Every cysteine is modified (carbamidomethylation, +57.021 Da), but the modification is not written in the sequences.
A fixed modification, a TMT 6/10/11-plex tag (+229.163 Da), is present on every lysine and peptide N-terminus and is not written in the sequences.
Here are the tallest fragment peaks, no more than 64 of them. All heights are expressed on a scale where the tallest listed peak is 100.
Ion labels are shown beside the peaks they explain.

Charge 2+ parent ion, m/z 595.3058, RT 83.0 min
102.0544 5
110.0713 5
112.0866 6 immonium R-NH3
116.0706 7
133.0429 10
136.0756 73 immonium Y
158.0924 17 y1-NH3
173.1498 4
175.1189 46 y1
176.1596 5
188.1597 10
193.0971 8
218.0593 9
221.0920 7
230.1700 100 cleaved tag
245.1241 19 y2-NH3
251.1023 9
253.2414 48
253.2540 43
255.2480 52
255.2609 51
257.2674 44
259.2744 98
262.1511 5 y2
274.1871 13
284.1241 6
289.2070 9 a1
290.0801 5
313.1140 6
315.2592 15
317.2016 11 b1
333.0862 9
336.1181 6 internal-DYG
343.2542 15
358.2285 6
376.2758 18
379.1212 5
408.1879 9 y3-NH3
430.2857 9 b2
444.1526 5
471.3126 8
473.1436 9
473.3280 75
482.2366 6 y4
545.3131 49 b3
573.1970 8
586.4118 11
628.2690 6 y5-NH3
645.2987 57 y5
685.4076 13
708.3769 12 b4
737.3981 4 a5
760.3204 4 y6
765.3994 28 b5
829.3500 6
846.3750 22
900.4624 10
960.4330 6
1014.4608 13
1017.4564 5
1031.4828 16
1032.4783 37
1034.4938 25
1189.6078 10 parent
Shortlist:
1. SLDYGYSR [99%]
Modifications: only the fixed ones | Explained intensity: 38% | Bonds covered: 7 of 7 | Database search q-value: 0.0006

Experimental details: Organism of origin: Mytilus galloprovincialis. Recorded for this sample: material: oocytes; multiplexed conditions: seawater control, DMSO 1.5 M, ethylene glycol 1.5 M, each cryoprotectant with flash freezing or monitored slow freezing; fraction: 2. The proteins were cleaved with trypsin. Source instrument: LTQ Orbitrap Elite.